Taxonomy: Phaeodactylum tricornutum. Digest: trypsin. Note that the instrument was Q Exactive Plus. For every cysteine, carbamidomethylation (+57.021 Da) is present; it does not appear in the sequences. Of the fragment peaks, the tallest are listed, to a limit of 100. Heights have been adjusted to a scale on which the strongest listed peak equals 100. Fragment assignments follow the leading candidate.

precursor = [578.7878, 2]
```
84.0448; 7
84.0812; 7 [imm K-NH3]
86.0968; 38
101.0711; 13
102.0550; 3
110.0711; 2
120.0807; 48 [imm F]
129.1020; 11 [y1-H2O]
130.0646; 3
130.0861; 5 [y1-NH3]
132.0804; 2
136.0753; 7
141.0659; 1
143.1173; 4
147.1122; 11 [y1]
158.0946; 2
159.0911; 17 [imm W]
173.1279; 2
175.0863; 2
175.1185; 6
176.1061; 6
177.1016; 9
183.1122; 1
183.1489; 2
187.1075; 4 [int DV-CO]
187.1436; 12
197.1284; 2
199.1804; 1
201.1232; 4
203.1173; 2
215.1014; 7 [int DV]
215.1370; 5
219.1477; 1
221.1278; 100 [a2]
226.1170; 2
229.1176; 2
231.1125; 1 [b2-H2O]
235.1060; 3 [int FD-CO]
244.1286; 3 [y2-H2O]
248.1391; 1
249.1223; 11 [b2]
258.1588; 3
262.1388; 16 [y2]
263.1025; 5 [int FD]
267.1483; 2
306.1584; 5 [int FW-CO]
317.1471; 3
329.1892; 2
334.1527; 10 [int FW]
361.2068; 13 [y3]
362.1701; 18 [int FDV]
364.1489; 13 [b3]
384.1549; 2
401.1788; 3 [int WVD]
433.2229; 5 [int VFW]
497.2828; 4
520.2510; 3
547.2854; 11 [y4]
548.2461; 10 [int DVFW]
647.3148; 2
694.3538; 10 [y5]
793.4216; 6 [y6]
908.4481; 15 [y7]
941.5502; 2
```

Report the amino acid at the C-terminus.
Lysine, symbol K.

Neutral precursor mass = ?
1155.561 Da, calculated as (m/z − 1.00728) × 2.

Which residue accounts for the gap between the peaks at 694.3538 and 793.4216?
The interval measures 99.0678 and matches valine (V), residue mass 99.0684.

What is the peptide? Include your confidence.
TFDVFWVDK 99%

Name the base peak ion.
The ion a2 gives the peak at m/z 221.1278; it corresponds to the first 2 residues (TF), charge 1+, minus CO.

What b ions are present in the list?
b2 and b3.

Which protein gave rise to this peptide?
Uncharacterized protein (PTTT1_LOCUS40658, A0A8J9TC47), residues 51 to 59.

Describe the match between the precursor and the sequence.
The m/z calculates to 578.7873, so the error is +0.9 ppm.